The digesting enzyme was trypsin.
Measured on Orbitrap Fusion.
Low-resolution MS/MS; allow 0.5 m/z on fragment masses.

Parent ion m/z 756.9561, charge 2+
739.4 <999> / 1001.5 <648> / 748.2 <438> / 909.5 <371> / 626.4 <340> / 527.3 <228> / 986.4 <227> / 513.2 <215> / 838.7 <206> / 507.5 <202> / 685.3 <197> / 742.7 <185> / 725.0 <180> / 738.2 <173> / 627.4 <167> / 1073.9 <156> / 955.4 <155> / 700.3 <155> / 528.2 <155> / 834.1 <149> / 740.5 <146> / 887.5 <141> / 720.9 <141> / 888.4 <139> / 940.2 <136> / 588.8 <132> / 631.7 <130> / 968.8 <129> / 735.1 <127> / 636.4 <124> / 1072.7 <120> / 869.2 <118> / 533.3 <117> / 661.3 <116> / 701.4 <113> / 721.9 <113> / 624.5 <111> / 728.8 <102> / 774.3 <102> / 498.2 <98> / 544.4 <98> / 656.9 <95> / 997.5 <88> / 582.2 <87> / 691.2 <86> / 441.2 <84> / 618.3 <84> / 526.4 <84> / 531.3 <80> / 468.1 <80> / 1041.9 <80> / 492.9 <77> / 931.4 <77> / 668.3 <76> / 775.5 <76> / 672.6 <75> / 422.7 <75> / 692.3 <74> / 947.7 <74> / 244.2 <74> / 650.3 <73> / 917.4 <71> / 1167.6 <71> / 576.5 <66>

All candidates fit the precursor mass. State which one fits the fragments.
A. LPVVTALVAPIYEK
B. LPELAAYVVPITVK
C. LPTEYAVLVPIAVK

C

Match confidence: 0.99
Assignments:
739.4 → y7
748.2 → parent-H2O 2+
909.5 → y9
626.4 → y6
527.3 → y5
986.4 → b9
838.7 → y8
627.4 → y6 isotope
700.3 → y13 2+
740.5 → y7 isotope
887.5 → b8
1072.7 → y10
774.3 → b7
441.2 → b4